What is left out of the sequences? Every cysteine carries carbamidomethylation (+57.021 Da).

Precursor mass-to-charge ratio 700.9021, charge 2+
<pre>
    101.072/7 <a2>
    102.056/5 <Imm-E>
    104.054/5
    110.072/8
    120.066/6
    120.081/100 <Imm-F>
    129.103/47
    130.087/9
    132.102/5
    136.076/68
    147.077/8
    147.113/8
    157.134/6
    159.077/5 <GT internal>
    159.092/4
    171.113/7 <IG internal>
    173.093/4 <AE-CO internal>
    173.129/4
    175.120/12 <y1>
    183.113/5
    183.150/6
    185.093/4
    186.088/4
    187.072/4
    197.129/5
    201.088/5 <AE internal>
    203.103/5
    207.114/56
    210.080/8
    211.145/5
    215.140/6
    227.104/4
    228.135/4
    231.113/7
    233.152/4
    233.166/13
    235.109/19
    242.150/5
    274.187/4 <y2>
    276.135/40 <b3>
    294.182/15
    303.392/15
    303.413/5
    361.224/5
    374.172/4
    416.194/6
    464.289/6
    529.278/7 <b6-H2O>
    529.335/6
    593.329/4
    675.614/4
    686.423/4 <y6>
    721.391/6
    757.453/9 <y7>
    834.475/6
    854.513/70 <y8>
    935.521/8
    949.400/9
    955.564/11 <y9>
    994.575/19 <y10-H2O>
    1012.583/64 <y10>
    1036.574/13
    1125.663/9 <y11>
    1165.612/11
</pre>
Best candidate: GAFIGTPAEVALVR
Match confidence: near certain, 99%
Modified residues: none | Chemical formula: C64H105N17O18 | Calculated mass: 1399.7823 Da | Error: +5.2 ppm | Matched intensity: 45% | Bonds covered: 8 of 13 | Precursor neutral mass: 1399.790 Da | Residues whose order the peaks leave open: G1-F3, E9-L12

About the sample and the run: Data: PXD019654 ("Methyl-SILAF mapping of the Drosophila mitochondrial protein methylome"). This one is from Drosophila melanogaster. The digest was prepared with trypsin. Fragmentation was carried out by HCD.